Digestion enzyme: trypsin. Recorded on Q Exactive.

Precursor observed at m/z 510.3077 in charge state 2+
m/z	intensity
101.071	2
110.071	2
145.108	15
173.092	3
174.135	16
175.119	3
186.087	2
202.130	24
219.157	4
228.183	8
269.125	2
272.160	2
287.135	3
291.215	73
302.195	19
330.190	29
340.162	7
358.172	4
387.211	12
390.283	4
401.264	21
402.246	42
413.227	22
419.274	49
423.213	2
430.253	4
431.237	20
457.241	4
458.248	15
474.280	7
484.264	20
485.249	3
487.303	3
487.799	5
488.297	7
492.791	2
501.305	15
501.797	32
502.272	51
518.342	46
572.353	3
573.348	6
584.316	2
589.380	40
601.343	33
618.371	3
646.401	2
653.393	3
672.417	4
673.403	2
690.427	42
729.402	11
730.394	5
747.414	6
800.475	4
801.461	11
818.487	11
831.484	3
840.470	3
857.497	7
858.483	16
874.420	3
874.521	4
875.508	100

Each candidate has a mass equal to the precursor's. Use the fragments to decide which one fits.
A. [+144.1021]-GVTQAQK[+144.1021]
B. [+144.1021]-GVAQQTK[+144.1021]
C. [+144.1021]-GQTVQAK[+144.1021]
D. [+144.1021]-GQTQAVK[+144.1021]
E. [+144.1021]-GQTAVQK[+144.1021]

(E)
Ion types: b and y; matched: 8 for A, 4 for B, 8 for C, 9 for D and 12 for E.

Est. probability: 99%
Peak assignments:
imm. Q 101.071
whole tag 145.108
int. TA 173.092
a1 174.135
b1 202.130
int. TAV 272.160
y1 291.215
a2 302.195
b2 330.190
y2-18 401.264
y2-17 402.246
b3-18 413.227
y2 419.274
b3 431.237
a4 474.280
b4-18 484.264
b4-17 485.249
prec-18^2 501.305
prec-17^2 501.797
b4 502.272
y3 518.342
y4-17 572.353
a5 573.348
b5-17 584.316
y4 589.380
b5 601.343
y5-18 672.417
y5-17 673.403
y5 690.427
b6 729.402
y6-18 800.475
y6-17 801.461
y6 818.487